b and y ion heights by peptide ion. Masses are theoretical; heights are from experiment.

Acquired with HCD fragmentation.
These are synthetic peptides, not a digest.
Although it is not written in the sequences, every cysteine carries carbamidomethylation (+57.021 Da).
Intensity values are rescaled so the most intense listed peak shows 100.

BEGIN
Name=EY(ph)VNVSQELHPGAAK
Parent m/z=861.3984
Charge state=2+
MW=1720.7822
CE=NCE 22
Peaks
147.113		6 (y1)
218.150		6 (y2)
443.261		80 (y5)
472.148		15 (b3)
580.320		23 (y6)
586.191		15 (b4)
625.828		12 (y12++)
675.362		36 (y13++)
685.259		46 (b5)
693.404		18 (y7)
822.447		16 (y8)
900.350		15 (b7)
950.505		12 (y9)
1037.537		100 (y10)
1136.606		14 (y11)
1142.477		13 (b9)
1250.649		19 (y12)
1279.535		26 (b10)
END

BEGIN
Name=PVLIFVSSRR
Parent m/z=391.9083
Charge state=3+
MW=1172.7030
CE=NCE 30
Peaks
175.119		26 (y1)
197.128		26 (b2)
302.680		2 (y5++)
310.213		6 (b3)
376.214		23 (y6++)
432.756		36 (y7++)
489.298		100 (y8++)
505.284		8 (y4)
538.832		63 (y9++)
604.353		7 (y5)
751.421		12 (y6)
864.505		2 (y7)
END

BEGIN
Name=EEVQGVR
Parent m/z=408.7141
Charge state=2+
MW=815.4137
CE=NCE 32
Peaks
175.119		35 (y1)
230.137		3 (y4++)
259.092		21 (b2)
274.187		6 (y2)
279.672		3 (y5++)
331.209		100 (y3)
459.267		87 (y4)
558.336		63 (y5)
687.378		7 (y6)
END

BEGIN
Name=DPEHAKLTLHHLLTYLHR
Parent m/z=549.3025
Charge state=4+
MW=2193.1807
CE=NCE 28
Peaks
175.119		30 (y1)
213.087		11 (b2)
213.135		7 (y3++)
294.666		15 (y4++)
312.178		41 (y2)
339.664		7 (b6++)
345.190		19 (y5++)
396.206		7 (b7++)
397.224		11 (y9+++)
401.732		11 (y6++)
425.262		48 (y3)
427.223		19 (b11+++)
458.274		11 (y7++)
464.918		44 (b12+++)
502.612		30 (b13+++)
503.272		15 (b9++)
526.804		44 (y8++)
536.295		26 (b14+++)
550.226		11 (b5)
571.801		33 (b10++)
572.674		7 (y14+++)
588.325		56 (y4)
595.333		33 (y9++)
618.360		56 (y15+++)
640.331		59 (b11++)
651.875		7 (y10++)
661.374		41 (y16+++)
678.321		11 (b6)
689.373		100 (y5)
693.725		15 (y17+++)
696.873		52 (b12++)
702.399		33 (y11++)
758.941		26 (y12++)
802.457		63 (y6)
803.939		19 (b14++)
858.507		7 (y14++)
885.470		11 (b15++)
915.541		19 (y7)
END

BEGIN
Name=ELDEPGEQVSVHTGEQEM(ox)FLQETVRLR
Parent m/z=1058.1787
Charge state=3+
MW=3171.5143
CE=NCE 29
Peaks
175.119		50 (y1)
243.134		40 (b2)
358.161		50 (b3)
487.203		20 (b4)
876.441		20 (y14++)
898.379		10 (b8)
926.965		20 (y15++)
995.494		90 (y16++)
1045.028		20 (y17++)
1088.544		100 (y18++)
1138.079		40 (y19++)
1202.108		30 (y20++)
1266.629		10 (y21++)
1295.140		20 (y22++)
1343.666		90 (y23++)
1465.701		20 (y25++)
END

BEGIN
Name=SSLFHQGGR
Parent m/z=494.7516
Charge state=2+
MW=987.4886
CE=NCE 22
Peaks
277.643		33 (y5++)
288.155		33 (b3)
289.162		33 (y3)
351.178		50 (y6++)
407.720		67 (y7++)
417.220		50 (y4)
451.236		17 (y8++)
554.279		100 (y5)
572.283		17 (b5)
701.348		50 (y6)
END

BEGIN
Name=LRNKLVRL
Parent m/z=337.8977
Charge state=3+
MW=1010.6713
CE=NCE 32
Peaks
132.102		3 (y1)
270.192		14 (b2)
288.203		11 (y2)
313.211		11 (b5++)
384.235		13 (b3)
387.271		100 (y3)
449.801		11 (y7++)
500.355		38 (y4)
512.330		32 (b4)
742.493		1 (y6)
END

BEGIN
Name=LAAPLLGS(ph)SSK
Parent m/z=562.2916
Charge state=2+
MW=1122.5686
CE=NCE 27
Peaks
147.113		5 (y1)
185.128		100 (b2)
256.166		39 (b3)
353.218		3 (b4)
434.712		44 (y8++)
466.302		6 (b5)
470.231		23 (y9++)
488.175		3 (y4)
505.750		2 (y10++)
545.197		26 (y5)
579.386		6 (b6)
658.281		17 (y6)
771.365		7 (y7)
868.418		100 (y8)
939.455		35 (y9)
1010.492		16 (y10)
END

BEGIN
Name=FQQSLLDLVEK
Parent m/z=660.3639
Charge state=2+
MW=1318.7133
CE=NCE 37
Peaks
147.113		29 (y1)
276.134		100 (b2)
276.155		25 (y2)
375.224		52 (y3)
404.193		14 (b3)
488.308		61 (y4)
491.225		3 (b4)
603.335		60 (y5)
716.419		53 (y6)
829.503		22 (y7)
832.420		1 (b7)
916.535		48 (y8)
1044.594		24 (y9)
1172.652		1 (y10)
END

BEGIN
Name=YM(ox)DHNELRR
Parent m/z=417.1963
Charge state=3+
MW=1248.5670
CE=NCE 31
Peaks
175.119		22 (y1)
222.656		27 (y3++)
344.198		8 (y5++)
412.728		100 (y6++)
444.304		2 (y3)
470.241		51 (y7++)
543.759		19 (y8++)
573.347		2 (y4)
687.390		6 (y5)
END